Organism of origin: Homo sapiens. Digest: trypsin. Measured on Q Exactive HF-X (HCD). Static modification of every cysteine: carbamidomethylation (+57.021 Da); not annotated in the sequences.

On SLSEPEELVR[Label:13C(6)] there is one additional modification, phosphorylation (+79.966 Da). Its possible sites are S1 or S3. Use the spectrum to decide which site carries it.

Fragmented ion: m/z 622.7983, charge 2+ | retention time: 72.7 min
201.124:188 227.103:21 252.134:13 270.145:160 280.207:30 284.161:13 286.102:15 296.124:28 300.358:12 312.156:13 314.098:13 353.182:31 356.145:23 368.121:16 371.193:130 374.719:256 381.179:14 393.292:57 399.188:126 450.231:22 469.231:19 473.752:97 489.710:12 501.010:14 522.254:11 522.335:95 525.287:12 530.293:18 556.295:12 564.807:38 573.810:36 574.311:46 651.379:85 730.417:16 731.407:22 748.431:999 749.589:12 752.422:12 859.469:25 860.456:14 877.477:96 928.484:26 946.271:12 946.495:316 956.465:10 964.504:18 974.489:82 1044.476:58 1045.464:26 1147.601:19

Result: site S3, SLS[Phospho]EPEELVR[Label:13C(6)]. b2 at 201.124 and y8 at 1044.476 will fit S3 but will not fit S1.

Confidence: very high, 99%
Interpreted peaks: 748.431 = y6, 946.495 = y8-H3PO4, 374.719 = y6++, 201.124 = b2, 270.145 = b3-H3PO4, 399.188 = b4-H3PO4, 473.752 = y8-H3PO4++, 877.477 = y7, 522.335 = y4, 651.379 = y5, 1044.476 = y8, 393.292 = y3, 574.311 = precursor-H3PO4++ M+1, 573.810 = precursor-H3PO4++, 280.207 = y2, 859.469 = y7-H2O, 356.145 = internal EPE, 731.407 = y6-NH3, 227.103 = internal EP, 469.231 = internal PEEL, 530.293 = y9-H3PO4++, 368.121 = b3, 730.417 = y6-H2O